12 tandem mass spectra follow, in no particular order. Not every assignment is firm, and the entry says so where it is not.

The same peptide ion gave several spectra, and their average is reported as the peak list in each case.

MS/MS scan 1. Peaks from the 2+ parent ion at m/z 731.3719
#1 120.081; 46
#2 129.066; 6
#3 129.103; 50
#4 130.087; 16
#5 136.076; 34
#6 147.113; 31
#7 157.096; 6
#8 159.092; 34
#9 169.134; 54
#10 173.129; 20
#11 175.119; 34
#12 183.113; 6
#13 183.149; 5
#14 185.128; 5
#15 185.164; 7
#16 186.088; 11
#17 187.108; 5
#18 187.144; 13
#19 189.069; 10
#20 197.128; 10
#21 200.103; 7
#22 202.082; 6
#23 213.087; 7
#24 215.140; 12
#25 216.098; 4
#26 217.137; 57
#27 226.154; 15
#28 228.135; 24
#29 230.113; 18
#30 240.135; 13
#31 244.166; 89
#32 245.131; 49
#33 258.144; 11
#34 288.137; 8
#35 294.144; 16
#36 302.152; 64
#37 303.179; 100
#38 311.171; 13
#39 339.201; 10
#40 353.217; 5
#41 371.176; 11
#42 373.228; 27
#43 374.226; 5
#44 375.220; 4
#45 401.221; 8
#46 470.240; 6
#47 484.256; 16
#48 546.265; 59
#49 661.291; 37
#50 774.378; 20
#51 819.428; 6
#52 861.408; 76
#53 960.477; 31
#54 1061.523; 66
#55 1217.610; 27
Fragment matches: y2 (303.179), y8 (861.408), y10 (1061.523), b3 (302.152), y5 (546.265), a2 (217.137), int. GV-CO (129.103), b2 (245.131), y6 (661.291), y1 (175.119), y9 (960.477), y12 (1217.610), a4 (373.228), y7 (774.378), b5-H2O (484.256), int. GVT-H2O (240.135), int. GVT (258.144), int. MG (189.069), b4 (401.221), int. MGV (288.137), int. GA (129.066), int. GV (157.096), int. VS (187.108), a4 isotope (374.226)
Ranked matches: {"LMGVTVSIN[+0.9840]GADQR": "99%"}

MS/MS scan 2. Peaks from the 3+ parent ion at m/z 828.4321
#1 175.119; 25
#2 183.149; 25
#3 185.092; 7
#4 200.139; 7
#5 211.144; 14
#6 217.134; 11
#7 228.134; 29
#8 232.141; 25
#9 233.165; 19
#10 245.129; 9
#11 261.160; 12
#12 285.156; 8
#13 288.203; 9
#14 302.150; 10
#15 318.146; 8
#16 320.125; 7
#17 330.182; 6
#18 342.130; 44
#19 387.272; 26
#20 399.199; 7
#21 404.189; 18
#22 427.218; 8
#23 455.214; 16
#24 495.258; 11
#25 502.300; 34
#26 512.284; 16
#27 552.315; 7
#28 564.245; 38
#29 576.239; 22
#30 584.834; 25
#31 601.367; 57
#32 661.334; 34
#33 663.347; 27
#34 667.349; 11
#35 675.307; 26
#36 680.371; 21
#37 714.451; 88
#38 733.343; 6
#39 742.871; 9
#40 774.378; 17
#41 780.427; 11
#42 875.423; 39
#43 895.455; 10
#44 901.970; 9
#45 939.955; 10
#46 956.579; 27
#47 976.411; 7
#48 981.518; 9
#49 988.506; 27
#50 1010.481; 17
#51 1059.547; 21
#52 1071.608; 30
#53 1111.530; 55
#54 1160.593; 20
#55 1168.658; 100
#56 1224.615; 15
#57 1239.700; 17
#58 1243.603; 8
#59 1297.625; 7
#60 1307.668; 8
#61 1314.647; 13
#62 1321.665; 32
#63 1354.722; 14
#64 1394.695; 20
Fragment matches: y10 (1168.658), y6 (714.451), y5 (601.367), int. PDE (342.130), int. PFGFD (564.245), y4 (502.300), y9 (1071.608), b2 (228.134), b7-H2O (663.347), y8 (956.579), y3 (387.272), y10²⁺ (584.834), y1 (175.119), y11 (1239.700), int. PDEI (455.214), y12 (1354.722), b5-H2O (495.258), int. PF-CO (217.134), int. PFG (302.150), int. PF (245.129), y2 (288.203), y16²⁺ (901.970), int. NIG (285.156), int. GFD (320.125), b13-H2O (1297.625), a2 (200.139)
Ranked matches: {"LNIGN[+0.9840]PAPFGFDAPDEILVDVIR": "90%", "LN[+0.9840]IGNPAPFGFDAPDEILVDVIR": "5%"}
The site of the modification is ambiguous.

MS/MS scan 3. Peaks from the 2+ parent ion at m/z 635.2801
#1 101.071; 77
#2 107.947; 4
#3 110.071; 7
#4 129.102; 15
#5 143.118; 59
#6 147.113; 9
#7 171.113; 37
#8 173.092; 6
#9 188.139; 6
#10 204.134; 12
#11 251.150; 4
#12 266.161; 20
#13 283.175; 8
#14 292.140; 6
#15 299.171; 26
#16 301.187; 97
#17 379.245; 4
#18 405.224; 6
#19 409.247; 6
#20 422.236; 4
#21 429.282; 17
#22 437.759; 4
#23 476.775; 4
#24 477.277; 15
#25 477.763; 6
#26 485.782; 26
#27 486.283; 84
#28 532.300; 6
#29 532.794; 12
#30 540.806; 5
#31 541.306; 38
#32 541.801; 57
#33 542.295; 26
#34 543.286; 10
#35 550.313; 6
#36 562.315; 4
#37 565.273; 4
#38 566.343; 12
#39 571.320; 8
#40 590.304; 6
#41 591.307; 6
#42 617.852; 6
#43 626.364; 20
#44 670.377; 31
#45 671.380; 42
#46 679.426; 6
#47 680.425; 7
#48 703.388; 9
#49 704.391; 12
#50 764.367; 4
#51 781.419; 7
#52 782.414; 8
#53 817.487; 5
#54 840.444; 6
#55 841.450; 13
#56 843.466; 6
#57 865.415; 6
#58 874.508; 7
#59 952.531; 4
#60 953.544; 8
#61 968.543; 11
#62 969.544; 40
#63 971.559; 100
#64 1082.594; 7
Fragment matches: immonium Q (101.071), y7 (865.415), y4 (565.273), y6 (764.367)
Ranked matches: {"M[+15.9949]EQTQAFENR": "90%"}

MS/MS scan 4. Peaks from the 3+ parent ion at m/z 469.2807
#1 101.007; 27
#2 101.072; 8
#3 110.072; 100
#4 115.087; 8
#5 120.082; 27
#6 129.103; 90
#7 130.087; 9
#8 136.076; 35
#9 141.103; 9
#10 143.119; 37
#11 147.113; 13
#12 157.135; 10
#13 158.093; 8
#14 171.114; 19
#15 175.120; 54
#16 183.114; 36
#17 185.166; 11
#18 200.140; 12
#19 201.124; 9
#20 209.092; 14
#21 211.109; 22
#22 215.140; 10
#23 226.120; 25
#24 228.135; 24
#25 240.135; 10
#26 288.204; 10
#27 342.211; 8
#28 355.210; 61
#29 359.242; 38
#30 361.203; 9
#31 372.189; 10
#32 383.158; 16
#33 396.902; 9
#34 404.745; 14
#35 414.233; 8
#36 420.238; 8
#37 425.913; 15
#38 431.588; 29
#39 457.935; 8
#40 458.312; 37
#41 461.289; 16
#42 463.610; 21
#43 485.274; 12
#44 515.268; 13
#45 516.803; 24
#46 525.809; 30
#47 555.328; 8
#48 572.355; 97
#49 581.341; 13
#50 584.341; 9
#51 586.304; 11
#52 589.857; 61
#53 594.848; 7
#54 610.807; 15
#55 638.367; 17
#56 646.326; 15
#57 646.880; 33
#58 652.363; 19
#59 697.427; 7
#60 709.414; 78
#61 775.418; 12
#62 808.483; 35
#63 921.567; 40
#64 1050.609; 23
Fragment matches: immonium H (110.072), y5 (572.355), y6 (709.414), y6²⁺ (355.210), y10²⁺ (589.857), y1 (175.120), y8 (921.567), y3 (359.242), int. VA-CO (143.119), y4 (458.312), y7 (808.483), y11²⁺ (646.880), y9²⁺ (525.809), y11³⁺ (431.588), b2 (228.135), y9-H2O²⁺ (516.803), y9 (1050.609), b2-NH3 (211.109), precursor-NH3³⁺ (463.610), int. VA (171.114), y11-NH3²⁺ (638.367), y8²⁺ (461.289), y7²⁺ (404.745), a2 (200.140), b4 (485.274), int. NKE (372.189), y2 (288.204), y5-NH3 (555.328), y1-NH3 (158.093), y3-NH3 (342.211), b6 (697.427)
Ranked matches: {"LNKELVHNVALR": "99%"}

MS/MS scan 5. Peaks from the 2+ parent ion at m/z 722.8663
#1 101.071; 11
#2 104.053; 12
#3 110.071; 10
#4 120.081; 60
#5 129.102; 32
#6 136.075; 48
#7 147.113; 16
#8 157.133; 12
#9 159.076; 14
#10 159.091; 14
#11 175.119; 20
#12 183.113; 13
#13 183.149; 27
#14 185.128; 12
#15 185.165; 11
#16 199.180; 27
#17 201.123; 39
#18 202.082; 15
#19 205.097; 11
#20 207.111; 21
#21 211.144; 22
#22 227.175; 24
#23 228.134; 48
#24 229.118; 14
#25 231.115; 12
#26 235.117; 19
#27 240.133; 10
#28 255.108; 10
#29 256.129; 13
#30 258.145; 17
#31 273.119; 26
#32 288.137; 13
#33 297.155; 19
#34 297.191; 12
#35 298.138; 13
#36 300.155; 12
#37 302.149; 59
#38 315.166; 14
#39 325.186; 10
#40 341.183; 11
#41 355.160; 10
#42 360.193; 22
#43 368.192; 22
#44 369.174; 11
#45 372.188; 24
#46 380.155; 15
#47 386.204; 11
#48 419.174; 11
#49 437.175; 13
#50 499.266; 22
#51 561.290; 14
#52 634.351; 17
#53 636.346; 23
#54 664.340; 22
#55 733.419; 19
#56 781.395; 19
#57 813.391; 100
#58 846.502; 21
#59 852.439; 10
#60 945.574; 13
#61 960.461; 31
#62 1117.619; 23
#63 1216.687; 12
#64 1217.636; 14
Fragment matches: y9 (813.391), immonium F (120.081), int. FPG (302.149), b2 (228.134), y10 (960.461), int. NSA (273.119), int. NSAV (372.188), b4-H2O (368.192), y3 (360.193), b3-H2O (297.155), int. SAV (258.145), b3 (315.166), b3-NH3 (298.138), immonium M (104.053), immonium Q (101.071), b4-NH3 (369.174), b4 (386.204), int. NSA-H2O (255.108), int. SAV-H2O (240.133), int. GGPL (325.186)
Ranked matches: {"LNSAVFPGGQGGPLM": "90%"}

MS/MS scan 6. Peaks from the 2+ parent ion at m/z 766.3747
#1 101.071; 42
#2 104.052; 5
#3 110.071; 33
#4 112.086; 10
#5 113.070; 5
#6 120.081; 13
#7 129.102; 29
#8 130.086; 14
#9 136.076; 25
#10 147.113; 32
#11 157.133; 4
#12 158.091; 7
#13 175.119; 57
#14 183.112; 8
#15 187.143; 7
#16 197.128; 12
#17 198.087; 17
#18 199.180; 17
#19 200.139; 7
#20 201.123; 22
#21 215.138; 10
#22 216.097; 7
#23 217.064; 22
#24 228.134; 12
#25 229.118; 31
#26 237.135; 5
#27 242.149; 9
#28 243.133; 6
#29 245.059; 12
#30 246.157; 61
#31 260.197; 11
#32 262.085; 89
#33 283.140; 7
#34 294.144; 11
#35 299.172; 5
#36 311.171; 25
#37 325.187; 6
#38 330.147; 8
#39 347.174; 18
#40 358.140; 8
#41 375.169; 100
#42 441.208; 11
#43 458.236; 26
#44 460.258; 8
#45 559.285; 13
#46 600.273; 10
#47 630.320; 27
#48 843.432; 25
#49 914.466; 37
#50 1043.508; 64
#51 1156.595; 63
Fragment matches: y10 (1043.508), y11 (1156.595), y2 (246.157), y1 (175.119), y9 (914.466), y6 (630.320), y4 (458.236), y8 (843.432), y5 (559.285), b2-H2O (245.059), y4-NH3 (441.208), immonium R-NH3 (112.086), b5-H2O (600.273), b3-H2O (358.140), y1-NH3 (158.091), immonium M (104.052)
Ranked matches: {"M[+15.9949]N[+0.9840]IIEANVATPDAR": "99%"}

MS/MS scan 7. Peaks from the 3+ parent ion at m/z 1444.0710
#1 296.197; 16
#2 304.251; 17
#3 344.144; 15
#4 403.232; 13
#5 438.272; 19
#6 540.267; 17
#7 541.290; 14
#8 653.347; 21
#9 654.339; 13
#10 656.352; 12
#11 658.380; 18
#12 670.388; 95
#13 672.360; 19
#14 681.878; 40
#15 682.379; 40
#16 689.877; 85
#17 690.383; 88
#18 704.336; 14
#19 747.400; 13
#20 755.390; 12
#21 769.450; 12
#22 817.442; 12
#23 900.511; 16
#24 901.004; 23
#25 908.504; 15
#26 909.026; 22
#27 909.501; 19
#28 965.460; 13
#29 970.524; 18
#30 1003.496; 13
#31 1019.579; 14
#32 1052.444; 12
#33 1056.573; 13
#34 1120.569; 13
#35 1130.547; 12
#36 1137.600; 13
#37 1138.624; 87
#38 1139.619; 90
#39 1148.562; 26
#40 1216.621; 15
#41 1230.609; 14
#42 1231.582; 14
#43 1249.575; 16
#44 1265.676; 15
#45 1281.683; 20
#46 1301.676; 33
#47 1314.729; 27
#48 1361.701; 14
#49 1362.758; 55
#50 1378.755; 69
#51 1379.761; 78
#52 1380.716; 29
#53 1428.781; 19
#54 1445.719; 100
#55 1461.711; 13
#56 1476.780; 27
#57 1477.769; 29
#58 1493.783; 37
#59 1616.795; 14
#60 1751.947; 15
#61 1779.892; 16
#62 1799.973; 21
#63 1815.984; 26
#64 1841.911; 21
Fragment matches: b14-H2O (1445.719), y13 (1362.758), y13²⁺ isotope (682.379), y13²⁺ (681.878), y14 isotope (1477.769), y14 (1476.780), b11 (1148.562), y17²⁺ isotope (901.004), b6-H2O (653.347), y17 (1799.973), int. PIIN (438.272), b5-H2O (540.267), b12 (1249.575), y35²⁺ (1779.892), y17²⁺ (900.511), b3-H2O (296.197), int. VED (344.144), y12 (1265.676), b12-H2O (1231.582), y7 (769.450), y6 (656.352), b11-H2O (1130.547)
Ranked matches: {"LTVEDLTGGN[+0.9840]FTITN[+0.9840]GGVFGSLM[+15.9949]STPIINPPQSAILGMHAIK": "45%", "LTVEDLTGGN[+0.9840]FTITNGGVFGSLM[+15.9949]STPIIN[+0.9840]PPQSAILGMHAIK": "5%", "other": "50%"}
The site of the modification is ambiguous.

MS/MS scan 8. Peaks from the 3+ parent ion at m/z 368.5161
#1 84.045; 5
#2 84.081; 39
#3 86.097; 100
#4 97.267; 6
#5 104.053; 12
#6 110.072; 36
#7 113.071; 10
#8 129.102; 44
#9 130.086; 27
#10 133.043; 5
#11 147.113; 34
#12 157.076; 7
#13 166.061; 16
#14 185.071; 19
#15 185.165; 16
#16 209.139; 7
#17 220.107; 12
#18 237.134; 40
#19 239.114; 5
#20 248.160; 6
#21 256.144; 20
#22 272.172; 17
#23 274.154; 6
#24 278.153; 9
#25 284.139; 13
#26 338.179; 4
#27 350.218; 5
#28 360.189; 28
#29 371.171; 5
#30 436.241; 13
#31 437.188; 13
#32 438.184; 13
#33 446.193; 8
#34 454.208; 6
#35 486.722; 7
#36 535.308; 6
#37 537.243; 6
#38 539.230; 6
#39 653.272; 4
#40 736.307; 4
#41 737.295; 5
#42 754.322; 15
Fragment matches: immonium L/I (86.097), y1-H2O (129.102), int. VH (237.134), immonium K-NH3 (84.081), immonium H (110.072), y1 (147.113), y1-NH3 (130.086), a2 (185.165), y6 (754.322), y7-H2O²⁺ (437.188), y3 (438.184), immonium M (104.053), y2 (278.153), y7²⁺ (446.193), int. VH-CO (209.139), y8-H2O²⁺ (486.722), b5-H2O²⁺ (274.154), y4 (539.230), int. HTNT (454.208), b3 (350.218), int. HT (239.114), y6-NH3 (737.295), immonium C(cam) (133.043), y5 (653.272), y6-H2O (736.307), int. VHT (338.179)
Ranked matches: {"LVHTNTC[+57.0215]MK": "99%"}

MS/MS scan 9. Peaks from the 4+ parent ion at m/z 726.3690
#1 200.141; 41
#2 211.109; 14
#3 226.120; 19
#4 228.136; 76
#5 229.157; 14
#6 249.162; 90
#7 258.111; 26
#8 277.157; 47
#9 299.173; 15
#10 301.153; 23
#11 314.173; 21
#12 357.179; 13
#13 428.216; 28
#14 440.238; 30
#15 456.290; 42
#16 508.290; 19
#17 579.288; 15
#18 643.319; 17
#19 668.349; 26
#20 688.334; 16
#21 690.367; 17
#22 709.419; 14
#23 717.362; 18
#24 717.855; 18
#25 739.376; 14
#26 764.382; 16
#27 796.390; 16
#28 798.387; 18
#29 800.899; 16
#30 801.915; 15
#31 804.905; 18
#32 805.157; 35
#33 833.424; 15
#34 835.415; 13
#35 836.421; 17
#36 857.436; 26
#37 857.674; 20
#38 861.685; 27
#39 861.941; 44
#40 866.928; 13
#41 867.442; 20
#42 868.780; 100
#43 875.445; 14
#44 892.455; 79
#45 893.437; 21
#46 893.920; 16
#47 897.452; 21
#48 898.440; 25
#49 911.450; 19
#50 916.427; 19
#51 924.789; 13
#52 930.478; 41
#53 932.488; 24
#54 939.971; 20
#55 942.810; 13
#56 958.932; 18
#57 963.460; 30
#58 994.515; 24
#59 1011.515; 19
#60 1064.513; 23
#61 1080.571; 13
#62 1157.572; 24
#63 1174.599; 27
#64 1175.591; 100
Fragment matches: y23³⁺ (868.780), y24³⁺ (892.455), b2 (228.136), a2 (200.141), y25³⁺ (930.478), y12-H2O²⁺ (668.349), y8-H2O (893.437), b17²⁺ (939.971), b8 (867.442), y8 (911.450), b13²⁺ (717.855), y22³⁺ (836.421), y7 (764.382), b3 (299.173), b2-NH3 (211.109), b16²⁺ (875.445), b7 (739.376), b10 (1080.571), b16-NH3²⁺ (866.928)
Ranked matches: {"LNAPVDEQGRTRPDLSEIFDDSTKAK": "90%"}

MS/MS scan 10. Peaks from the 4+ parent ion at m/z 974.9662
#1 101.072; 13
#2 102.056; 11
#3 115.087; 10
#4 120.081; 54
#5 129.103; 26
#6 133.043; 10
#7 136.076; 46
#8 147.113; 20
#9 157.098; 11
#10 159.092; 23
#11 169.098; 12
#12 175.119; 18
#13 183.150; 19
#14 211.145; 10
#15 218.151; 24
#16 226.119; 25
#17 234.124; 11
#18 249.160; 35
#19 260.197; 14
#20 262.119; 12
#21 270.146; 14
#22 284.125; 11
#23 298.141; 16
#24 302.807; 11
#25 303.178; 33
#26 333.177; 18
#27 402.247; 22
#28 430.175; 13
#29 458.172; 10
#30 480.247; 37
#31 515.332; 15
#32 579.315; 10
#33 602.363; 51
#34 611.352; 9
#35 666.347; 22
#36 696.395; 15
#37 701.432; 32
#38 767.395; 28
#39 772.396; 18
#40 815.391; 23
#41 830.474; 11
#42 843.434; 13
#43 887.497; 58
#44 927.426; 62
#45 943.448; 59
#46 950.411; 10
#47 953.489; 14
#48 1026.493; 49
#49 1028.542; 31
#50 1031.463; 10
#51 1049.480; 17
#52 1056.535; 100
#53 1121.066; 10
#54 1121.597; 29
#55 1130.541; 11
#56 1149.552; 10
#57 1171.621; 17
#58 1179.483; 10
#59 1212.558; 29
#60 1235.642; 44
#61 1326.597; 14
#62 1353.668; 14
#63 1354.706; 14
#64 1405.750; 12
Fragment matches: b9 (1056.535), b8 (943.448), y9 (887.497), immonium F (120.081), y6 (602.363), immonium Y (136.076), y12 (1235.642), y3 (303.178), y7 (701.432), a9 (1028.542), y11 (1121.597), int. VG-CO (129.103), b7 (815.391), y4 (402.247), y13-NH3²⁺ (666.347), int. LP-CO (183.150), y1 (175.119), int. PAE (298.141), y5 (515.332), b12 (1353.668), immonium Q (101.072), y14 (1405.750), int. PA (169.098), int. NF (262.119), int. VG (157.098), y8 (830.474), int. NF-CO (234.124), immonium E (102.056), int. PAEC[+57.0215] (458.172), immonium C(cam) (133.043), int. LP (211.145)
Ranked matches: {"LRADETEQLPAEC[+57.0215]YGEC[+57.0215]IVEQGINFSGEVSLVGAR": "90%"}

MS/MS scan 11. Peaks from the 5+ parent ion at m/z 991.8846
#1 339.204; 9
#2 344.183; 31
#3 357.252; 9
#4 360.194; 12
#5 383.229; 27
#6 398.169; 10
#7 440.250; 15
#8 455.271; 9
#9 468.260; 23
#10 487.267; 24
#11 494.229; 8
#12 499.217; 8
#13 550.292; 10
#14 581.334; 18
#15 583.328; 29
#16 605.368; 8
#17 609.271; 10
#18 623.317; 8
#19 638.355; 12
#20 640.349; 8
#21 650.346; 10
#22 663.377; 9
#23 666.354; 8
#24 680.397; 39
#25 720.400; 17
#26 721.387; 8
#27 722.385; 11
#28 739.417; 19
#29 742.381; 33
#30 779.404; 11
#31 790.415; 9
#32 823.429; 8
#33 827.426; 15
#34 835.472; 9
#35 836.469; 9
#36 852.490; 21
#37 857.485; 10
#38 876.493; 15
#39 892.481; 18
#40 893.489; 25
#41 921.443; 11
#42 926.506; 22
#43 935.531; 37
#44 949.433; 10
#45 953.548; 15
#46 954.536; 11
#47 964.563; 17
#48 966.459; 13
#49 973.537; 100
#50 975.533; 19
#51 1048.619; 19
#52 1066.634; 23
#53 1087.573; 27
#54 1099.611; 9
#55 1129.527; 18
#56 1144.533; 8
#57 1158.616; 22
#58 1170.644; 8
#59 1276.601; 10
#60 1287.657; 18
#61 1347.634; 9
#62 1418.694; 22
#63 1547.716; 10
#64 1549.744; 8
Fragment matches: y9 (973.537), b9-H2O (935.531), y10 (1087.573), y9²⁺ (487.267), b10 (1066.634), y13 (1418.694), y11 (1158.616), b8 (852.490), b10-H2O (1048.619), b7 (739.417), y12 (1287.657), y6 (720.400), y8 (876.493), int. TQPL (440.250), b9 (953.548), b7-NH3 (722.385), b9 isotope (954.536), int. PEGN (398.169), b8-NH3 isotope (836.469), int. QPL (339.204), b8-NH3 (835.472), y3 (357.252), b6 (640.349), b7-H2O (721.387), b6-NH3 (623.317), int. PEGNT (499.217), y14 (1549.744), y5 (605.368)
Ranked matches: {"LVGQNQVITIPEGNTQPLEYFAAEYQMGLSNMMEANPGVDTFLPK": "90%"}

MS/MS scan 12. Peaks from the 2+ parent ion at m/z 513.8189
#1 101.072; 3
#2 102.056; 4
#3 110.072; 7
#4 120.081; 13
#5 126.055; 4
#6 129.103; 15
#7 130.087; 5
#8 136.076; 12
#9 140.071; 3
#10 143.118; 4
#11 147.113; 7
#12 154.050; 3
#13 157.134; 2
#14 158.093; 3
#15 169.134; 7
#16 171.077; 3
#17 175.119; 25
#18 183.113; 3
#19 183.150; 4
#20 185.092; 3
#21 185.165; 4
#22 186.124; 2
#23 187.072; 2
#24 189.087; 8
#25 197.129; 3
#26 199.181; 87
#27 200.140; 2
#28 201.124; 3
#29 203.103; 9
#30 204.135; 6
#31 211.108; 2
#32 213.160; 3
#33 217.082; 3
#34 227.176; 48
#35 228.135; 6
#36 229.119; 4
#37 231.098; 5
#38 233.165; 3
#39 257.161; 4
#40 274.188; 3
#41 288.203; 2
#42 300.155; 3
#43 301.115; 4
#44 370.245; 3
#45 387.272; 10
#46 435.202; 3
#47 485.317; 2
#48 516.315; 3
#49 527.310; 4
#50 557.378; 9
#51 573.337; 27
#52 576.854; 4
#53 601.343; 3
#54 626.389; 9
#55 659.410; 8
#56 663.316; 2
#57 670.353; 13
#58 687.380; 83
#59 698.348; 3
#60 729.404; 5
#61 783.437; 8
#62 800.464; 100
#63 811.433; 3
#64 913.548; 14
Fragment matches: y7 (800.464), a2 (199.181), y6 (687.380), b2 (227.176), y5 (573.337), y1 (175.119), y8 (913.548), y6-NH3 (670.353), y3 (387.272), y7-NH3 (783.437), int. IN (228.135), immonium E (102.056), int. NGE (301.115), int. LV-CO (185.165), y2-NH3 (257.161), y4 (516.315), y2 (274.188), int. LV (213.160), y1-NH3 (158.093), int. GEL (300.155), y3-NH3 (370.245), int. IN-CO (200.140), int. GE (187.072)
Ranked matches: {"LLINGELVR": "99%"}

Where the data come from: Sample from Escherichia coli. Fragmentation by HCD.